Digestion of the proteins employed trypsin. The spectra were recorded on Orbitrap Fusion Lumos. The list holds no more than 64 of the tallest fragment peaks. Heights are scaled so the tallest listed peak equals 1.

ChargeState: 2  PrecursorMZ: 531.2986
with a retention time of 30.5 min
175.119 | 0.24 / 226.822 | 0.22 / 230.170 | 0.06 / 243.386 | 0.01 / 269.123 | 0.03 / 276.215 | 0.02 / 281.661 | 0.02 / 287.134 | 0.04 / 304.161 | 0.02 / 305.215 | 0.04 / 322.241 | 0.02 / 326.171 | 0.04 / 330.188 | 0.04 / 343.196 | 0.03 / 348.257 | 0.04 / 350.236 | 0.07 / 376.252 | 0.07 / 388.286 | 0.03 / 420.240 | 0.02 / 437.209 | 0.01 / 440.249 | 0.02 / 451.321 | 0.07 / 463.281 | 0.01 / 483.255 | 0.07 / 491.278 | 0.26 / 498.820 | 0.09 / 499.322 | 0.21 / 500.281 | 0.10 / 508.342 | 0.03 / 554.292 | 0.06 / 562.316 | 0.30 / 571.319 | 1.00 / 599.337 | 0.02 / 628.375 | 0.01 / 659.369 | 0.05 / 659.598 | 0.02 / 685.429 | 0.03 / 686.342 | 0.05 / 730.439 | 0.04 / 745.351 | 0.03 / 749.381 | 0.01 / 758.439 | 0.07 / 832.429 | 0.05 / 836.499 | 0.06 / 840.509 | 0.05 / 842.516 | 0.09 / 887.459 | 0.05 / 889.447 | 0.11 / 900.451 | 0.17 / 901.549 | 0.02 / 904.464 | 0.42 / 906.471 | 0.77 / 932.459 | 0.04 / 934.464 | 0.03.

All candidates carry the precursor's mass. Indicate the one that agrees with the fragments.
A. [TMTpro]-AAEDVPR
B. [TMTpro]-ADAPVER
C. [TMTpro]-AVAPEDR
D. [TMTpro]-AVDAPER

[TMTpro]-ADAPVER, labeled B. Count of matched b and y ions: 3 for A, 10 for B, 3 for C and 5 for D.

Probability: 99%
Annotation: 175.119: y1 | 304.161: y2 | 500.281: y4 | 571.319: y5 | 686.342: y6 | 376.252: b1 | 491.278: b2 | 562.316: b3 | 659.369: b4 | 758.439: b5 | 287.134: y2-NH3 | 483.255: y4-NH3 | 554.292: y5-NH3 | 348.257: a1 | 463.281: a2 | 730.439: a5 | 326.171: internal-PVE | 305.215: cleaved tag